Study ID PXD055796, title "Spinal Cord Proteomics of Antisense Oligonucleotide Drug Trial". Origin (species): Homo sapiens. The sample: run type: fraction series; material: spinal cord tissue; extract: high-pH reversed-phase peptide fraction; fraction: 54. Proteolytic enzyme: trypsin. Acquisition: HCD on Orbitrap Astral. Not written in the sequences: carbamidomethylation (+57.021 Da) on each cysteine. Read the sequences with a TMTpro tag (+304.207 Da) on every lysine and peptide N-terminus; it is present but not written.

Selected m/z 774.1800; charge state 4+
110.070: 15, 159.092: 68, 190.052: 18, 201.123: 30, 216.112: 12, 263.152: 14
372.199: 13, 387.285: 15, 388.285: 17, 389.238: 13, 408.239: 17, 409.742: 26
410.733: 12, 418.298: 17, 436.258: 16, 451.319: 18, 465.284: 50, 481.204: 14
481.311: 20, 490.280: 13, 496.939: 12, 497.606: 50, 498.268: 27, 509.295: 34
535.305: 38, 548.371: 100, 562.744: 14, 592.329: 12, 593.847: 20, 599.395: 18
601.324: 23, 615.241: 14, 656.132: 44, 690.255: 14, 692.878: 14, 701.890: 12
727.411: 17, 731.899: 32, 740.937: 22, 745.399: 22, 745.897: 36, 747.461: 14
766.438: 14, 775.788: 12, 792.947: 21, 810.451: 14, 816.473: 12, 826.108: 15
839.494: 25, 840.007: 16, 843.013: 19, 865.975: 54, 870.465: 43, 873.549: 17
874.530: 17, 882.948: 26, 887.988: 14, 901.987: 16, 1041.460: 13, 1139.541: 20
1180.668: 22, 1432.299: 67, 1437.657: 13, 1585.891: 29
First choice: LFNHLSAVSESIQALGWVAM(ox)APK (90%)
Modifications: oxidation on M20; Bonds covered: 10 of 22; Protein match: Adenylyl cyclase-associated protein 1 (CAP1, Q01518); Species: Homo sapiens; Precursor neutral mass: 3092.691 Da; Order not shown by the fragments: F2-H4, S6-V8, S9-E10, I12-Q13, A14-A19, M20-A21
Peak identities: y2 548.371 | W immonium 159.092 | b13²⁺ 865.975 | b5²⁺ 465.284 | b7-H2O²⁺ 535.305 | b11²⁺ iso1 745.897 | b11²⁺ 745.399 | b12-H2O²⁺ 792.947 | b8²⁺ 593.847 | y1 451.319 | b1 418.298 | y14-H2O²⁺ 901.987 | H immonium 110.070 | b10-H2O²⁺ 692.878 | y4 766.438 | b10²⁺ 701.890 | b4 816.473 | y5-NH3²⁺ 410.733